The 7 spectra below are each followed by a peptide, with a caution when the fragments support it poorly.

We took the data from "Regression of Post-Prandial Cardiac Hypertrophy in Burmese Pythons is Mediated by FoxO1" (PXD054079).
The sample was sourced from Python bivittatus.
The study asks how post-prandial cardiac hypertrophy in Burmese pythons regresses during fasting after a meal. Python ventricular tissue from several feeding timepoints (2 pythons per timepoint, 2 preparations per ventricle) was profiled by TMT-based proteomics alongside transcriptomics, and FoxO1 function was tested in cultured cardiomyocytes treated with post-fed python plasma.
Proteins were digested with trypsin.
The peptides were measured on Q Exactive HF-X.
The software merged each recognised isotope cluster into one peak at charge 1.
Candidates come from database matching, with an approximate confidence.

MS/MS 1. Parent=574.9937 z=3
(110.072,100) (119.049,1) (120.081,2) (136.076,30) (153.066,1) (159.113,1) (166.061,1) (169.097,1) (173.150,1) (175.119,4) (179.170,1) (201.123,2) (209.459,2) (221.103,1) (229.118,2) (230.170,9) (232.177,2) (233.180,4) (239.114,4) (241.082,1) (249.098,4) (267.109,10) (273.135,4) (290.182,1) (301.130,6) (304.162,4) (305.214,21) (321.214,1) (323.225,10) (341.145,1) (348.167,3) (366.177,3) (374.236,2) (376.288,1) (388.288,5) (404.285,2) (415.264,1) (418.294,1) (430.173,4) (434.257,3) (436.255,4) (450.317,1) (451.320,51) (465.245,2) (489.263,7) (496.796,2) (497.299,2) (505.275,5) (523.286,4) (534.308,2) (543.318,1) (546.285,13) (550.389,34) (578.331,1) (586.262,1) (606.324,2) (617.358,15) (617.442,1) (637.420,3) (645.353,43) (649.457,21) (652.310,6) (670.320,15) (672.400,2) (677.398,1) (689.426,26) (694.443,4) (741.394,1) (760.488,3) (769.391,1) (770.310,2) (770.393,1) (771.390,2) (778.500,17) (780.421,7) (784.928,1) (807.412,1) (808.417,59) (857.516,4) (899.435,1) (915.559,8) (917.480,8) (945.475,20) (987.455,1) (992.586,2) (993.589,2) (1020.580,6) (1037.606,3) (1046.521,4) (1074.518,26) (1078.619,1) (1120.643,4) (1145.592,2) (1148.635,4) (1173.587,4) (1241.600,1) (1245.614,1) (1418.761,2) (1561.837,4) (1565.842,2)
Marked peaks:
451.320	y1 +K[TMTpro]
550.389	y2 +V
649.457	y3 +V
778.500	y4 +E
915.559	y5 +H
1078.619	y6 +Y
374.236	b1 +[TMTpro]-S[Dehydrated]
489.263	b2 +D
546.285	b3 +G
645.353	b4 +V
808.417	b5 +Y
945.475	b6 +H
1074.518	b7 +E
1173.587	b8 +V
760.488	y4-H2O
617.358	a4
780.421	a5
917.480	a6
1046.521	a7
1145.592	a8
201.123	EV-CO internal
229.118	EV internal
239.114	HE-CO internal
249.098	HE-H2O internal
267.109	HE internal
273.135	YH-CO internal
301.130	YH internal
348.167	HEV-H2O internal
366.177	HEV internal
430.173	YHE internal
465.245	HEVV internal
110.072	H immonium
136.076	Y immonium
305.214	cleaved tag
First choice: [TMTpro]-S[Dehydrated]DGVYHEVVK[TMTpro], 70%; or [TMTpro]-SD[Dehydrated]GVYHEVVK[TMTpro], 20%

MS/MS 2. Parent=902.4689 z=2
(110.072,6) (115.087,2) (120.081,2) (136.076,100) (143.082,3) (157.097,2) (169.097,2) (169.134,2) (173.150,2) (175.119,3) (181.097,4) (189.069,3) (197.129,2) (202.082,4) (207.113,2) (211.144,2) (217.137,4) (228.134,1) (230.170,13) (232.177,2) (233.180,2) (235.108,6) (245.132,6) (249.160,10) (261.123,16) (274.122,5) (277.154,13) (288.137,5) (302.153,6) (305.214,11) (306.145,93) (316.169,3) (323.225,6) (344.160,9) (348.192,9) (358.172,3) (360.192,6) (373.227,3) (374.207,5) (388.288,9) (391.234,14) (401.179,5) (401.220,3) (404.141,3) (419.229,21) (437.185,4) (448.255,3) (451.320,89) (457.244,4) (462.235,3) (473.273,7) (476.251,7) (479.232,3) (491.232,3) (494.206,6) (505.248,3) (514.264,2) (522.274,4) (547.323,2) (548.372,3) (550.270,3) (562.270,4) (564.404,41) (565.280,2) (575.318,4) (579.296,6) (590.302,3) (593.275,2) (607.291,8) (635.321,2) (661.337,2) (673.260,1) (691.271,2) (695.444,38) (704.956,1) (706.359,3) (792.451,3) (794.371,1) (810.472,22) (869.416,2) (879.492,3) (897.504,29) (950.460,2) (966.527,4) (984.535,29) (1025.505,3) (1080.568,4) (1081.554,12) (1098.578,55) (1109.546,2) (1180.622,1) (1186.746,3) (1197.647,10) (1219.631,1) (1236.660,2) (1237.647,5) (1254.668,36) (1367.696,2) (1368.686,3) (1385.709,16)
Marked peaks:
451.320	y1 +K[TMTpro]
564.404	y2 +L
695.444	y3 +M
810.472	y4 +D
897.504	y5 +S
984.535	y6 +S
1098.578	y7 +N
1197.647	y8 +V
1254.668	y9 +G
1385.709	y10 +M
143.082	b2 +AA
306.145	b3 +Y
419.229	b4 +L
550.270	b5 +M
607.291	b6 +G
706.359	b7 +V
879.492	y5-H2O
966.527	y6-H2O
1080.568	y7-H2O
1081.554	y7-NH3
1180.622	y8-NH3
1236.660	y9-H2O
1237.647	y9-NH3
1367.696	y10-H2O
1368.686	y10-NH3
288.137	b3-H2O
401.220	b4-H2O
115.087	a2
391.234	a4
522.274	a5
579.296	a6
157.097	GV internal
189.069	MG internal
202.082	NS internal
207.113	AY-CO internal
217.137	LM-CO internal
235.108	AY internal
245.132	LM internal
249.160	YL-CO internal
277.154	YL internal
302.153	LMG internal
348.192	AYL internal
358.172	GVNS internal
404.141	NSSD internal
479.232	AYLM internal
136.076	Y immonium
305.214	cleaved tag
First choice: AAYLMGVNSSDMLK[TMTpro], 99%
Chemical formula: C72[13C]7H131N17[15N]2O24S2
Calculated mass: 1802.9231 Da
Backbone bonds with an ion: 12 of 13

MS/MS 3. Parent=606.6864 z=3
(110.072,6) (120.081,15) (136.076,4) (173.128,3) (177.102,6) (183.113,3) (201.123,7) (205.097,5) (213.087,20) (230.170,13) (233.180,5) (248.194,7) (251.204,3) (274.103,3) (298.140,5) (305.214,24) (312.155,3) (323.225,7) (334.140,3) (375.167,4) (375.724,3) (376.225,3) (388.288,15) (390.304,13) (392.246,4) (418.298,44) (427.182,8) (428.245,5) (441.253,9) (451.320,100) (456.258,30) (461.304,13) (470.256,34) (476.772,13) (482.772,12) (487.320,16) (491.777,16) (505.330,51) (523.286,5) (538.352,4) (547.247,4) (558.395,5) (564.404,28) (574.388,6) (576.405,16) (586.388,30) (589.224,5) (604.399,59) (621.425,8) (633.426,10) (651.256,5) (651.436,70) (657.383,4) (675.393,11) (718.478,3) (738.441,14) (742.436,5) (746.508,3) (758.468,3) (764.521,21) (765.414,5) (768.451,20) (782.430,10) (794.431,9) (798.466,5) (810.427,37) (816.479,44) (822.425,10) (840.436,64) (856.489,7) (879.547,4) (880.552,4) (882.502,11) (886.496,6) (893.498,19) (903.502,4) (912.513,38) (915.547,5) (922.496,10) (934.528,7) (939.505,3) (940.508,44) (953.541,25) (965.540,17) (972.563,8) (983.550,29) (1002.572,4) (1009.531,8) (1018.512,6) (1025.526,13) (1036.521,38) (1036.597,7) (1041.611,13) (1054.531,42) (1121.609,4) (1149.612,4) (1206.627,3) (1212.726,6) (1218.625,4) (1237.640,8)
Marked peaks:
451.320	y1 +K[TMTpro]
564.404	y2 +L
651.436	y3 +S
764.521	y4 +L
879.547	y5 +D
418.298	b1 +[TMTpro]-I
505.330	b2 +S
604.399	b3 +V
840.436	b5 +PD[Cation:Al]
939.505	b6 +V
1054.531	b7 +D
633.426	y3-H2O
746.508	y4-H2O
487.320	b2-H2O
586.388	b3-H2O
822.425	b5-H2O
1036.521	b7-H2O
1149.612	b8-H2O
390.304	a1
576.405	a3
173.128	LS-CO internal
183.113	LS-H2O internal
201.123	LS internal
651.256	PD[Cation:Al]VDLS internal
305.214	cleaved tag
880.552	y5 iso1
First choice: [TMTpro]-ISVPDVDLSLK[TMTpro] + an aluminium ion in place of three protons (+23.958 Da) (site open), 90%

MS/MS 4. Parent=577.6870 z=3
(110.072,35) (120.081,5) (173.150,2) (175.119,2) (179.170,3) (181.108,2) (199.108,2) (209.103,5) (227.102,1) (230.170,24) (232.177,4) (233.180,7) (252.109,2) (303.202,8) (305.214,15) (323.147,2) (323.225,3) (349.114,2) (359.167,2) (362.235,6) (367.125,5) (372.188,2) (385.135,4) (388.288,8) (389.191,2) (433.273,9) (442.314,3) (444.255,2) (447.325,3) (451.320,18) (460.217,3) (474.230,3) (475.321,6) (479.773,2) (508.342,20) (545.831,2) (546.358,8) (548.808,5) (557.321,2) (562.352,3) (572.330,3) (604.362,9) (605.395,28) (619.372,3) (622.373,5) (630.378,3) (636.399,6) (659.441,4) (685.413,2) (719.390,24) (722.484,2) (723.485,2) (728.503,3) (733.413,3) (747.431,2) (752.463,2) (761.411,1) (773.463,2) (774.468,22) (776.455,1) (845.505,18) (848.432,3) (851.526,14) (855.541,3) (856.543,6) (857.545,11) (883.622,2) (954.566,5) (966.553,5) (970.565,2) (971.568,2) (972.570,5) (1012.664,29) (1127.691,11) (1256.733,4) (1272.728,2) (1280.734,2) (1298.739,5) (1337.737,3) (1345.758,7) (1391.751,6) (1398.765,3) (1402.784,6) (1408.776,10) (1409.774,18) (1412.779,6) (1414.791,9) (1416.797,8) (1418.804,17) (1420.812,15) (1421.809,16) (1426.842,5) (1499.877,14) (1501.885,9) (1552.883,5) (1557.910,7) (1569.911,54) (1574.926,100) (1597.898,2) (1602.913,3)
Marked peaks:
451.320	y1 +K[TMTpro]
883.622	y2 +K[TMTpro]
442.314	y2^2
1012.664	y3 +E
1127.691	y4 +N[Deamidated]
1256.733	y5 +E
685.413	y6^2 +I
362.235	b1 +[TMTpro]-G
475.321	b2 +I
604.362	b3 +E
719.390	b4 +N[Deamidated]
848.432	b5 +E
1280.734	b6 +K[TMTpro]
447.325	a2
305.214	cleaved tag
First choice: [TMTpro]-GIEN[Deamidated]EK[TMTpro]K[TMTpro], 90%
Chemical formula: C58[13C]21H134N12[15N]6O23
Calculated mass: 1730.0396 Da
Backbone bonds with an ion: 6 of 6

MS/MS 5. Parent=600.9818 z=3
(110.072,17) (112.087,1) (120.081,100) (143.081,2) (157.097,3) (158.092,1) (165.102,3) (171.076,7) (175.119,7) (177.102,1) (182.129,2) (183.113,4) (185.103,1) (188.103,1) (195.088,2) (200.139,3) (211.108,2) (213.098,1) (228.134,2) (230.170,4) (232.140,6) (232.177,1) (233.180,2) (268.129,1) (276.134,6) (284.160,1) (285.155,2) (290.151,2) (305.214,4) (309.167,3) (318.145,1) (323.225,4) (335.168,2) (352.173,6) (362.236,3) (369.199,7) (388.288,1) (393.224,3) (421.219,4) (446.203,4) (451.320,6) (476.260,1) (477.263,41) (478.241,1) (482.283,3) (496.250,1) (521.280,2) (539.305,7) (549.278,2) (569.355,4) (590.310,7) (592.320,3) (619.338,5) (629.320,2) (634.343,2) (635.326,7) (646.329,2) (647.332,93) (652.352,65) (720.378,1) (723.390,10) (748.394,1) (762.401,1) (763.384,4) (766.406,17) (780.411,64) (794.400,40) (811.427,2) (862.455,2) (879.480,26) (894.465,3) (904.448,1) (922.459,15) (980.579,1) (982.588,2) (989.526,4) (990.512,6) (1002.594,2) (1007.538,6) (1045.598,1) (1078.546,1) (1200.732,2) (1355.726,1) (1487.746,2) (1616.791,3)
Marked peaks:
175.119	y1 +R
232.140	y2 +G
369.199	y3 +H
185.103	y3^2
482.283	y4 +L
539.305	y5 +G
652.352	y6 +P[Oxidation]
723.390	y7 +A
780.411	y8 +G
879.480	y9 +V
1007.538	y10 +Q
362.236	b1 +[TMTpro]-G
477.263	b2 +D
590.310	b3 +P[Oxidation]
647.332	b4 +G
794.400	b5 +F
922.459	b6 +Q
1078.546	b8 +VG
158.092	y1-NH3
352.173	y3-NH3
635.326	y6-NH3
763.384	y8-NH3
862.455	y9-NH3
990.512	y10-NH3
629.320	b4-H2O
904.448	b6-H2O
619.338	a4
766.406	a5
894.465	a6
143.081	P[Oxidation]G-CO internal
157.097	VG internal
171.076	P[Oxidation]G internal
195.088	HG internal
200.139	QV-CO internal
228.134	QV internal
276.134	FQ internal
284.160	P[Oxidation]GL internal
285.155	QVG internal
318.145	P[Oxidation]GF internal
421.219	P[Oxidation]GLH internal
446.203	P[Oxidation]GFQ internal
478.241	P[Oxidation]GLHG internal
110.072	H immonium
112.087	R-NH3 immonium
120.081	F immonium
305.214	cleaved tag
First choice: [TMTpro]-GDP[Oxidation]GFQVGAP[Oxidation]GLHGR, 90%
Chemical formula: C72[13C]7H122N22[15N]2O24
Calculated mass: 1799.9239 Da
Backbone bonds with an ion: 14 of 14

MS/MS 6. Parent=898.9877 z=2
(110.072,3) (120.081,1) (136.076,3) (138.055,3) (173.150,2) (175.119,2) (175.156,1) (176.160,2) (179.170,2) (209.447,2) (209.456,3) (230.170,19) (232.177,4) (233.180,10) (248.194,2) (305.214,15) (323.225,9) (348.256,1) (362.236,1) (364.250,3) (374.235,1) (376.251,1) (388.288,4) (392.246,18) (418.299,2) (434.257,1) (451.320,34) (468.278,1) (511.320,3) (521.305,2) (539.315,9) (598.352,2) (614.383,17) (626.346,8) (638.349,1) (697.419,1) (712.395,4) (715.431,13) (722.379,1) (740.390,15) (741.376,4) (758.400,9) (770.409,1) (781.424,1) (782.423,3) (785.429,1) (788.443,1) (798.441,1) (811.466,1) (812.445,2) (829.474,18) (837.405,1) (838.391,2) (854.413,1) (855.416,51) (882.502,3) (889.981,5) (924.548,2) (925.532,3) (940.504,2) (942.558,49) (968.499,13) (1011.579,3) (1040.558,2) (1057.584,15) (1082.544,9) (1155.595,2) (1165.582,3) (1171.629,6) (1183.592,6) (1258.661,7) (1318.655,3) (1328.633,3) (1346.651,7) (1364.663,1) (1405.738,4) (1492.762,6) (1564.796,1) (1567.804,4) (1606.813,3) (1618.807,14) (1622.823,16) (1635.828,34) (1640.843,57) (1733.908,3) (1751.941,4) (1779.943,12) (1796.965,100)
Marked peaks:
451.320	y1 +K[TMTpro]
614.383	y2 +Y
715.431	y3 +T
829.474	y4 +N
942.558	y5 +L
1057.584	y6 +N[Deamidated]
1171.629	y7 +N
1258.661	y8 +S
1405.738	y9 +F
392.246	b1 +[TMTpro]-S
539.315	b2 +F
626.346	b3 +S
740.390	b4 +N
855.416	b5 +N[Deamidated]
968.499	b6 +L
1082.544	b7 +N
1183.592	b8 +T
1346.651	b9 +Y
697.419	y3-H2O
811.466	y4-H2O
812.445	y4-NH3
924.548	y5-H2O
925.532	y5-NH3
1040.558	y6-NH3
521.305	b2-H2O
722.379	b4-H2O
837.405	b5-H2O
838.391	b5-NH3
1165.582	b8-H2O
1328.633	b9-H2O
364.250	a1
511.320	a2
598.352	a3
712.395	a4
940.504	a6
1155.595	a8
1318.655	a9
889.981	prec-H2O^2
1796.965	prec
120.081	F immonium
136.076	Y immonium
305.214	cleaved tag
First choice: [TMTpro]-SFSNN[Deamidated]LNTYK[TMTpro], 99%
Chemical formula: C68[13C]14H127N15[15N]4O25
Calculated mass: 1795.9602 Da
Backbone bonds with an ion: 9 of 9

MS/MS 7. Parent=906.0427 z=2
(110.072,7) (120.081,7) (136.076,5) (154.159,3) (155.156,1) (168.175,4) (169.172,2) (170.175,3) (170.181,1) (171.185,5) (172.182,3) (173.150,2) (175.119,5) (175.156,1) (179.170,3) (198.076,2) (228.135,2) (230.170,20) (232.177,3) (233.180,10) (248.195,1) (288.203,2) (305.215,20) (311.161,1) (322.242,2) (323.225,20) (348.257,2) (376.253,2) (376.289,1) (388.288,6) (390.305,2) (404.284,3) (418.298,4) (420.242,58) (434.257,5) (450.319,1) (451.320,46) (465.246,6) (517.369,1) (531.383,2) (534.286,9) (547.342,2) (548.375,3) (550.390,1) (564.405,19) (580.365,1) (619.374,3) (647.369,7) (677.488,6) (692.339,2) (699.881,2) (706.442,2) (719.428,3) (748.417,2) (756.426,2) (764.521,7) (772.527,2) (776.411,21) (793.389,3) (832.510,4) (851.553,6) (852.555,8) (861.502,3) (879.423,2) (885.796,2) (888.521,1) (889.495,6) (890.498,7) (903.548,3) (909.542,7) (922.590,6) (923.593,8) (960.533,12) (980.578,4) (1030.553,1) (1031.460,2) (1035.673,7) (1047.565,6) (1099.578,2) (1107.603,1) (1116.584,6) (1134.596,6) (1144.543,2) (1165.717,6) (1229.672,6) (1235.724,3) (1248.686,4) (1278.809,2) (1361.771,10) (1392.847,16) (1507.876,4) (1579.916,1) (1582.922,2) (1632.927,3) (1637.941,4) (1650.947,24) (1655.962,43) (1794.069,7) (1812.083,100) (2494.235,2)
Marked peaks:
451.320	y1 +K[TMTpro]
564.405	y2 +L
677.488	y3 +I
764.521	y4 +S
851.553	y5 +S
922.590	y6 +A
1035.673	y7 +I
420.242	b1 +[TMTpro]-N[Deamidated]
534.286	b2 +N
647.369	b3 +I
776.411	b4 +E
889.495	b5 +I
960.533	b6 +A
1047.565	b7 +S
1134.596	b8 +S
1116.584	b8-H2O
1229.672	b9-H2O
619.374	a3
748.417	a4
861.502	a5
305.215	cleaved tag
923.593	y6 iso1
First choice: [TMTpro]-N[Deamidated]NIEIASSILK[TMTpro], 98%
Chemical formula: C68[13C]14H141N15[15N]4O25
Calculated mass: 1810.0697 Da
Backbone bonds with an ion: 10 of 10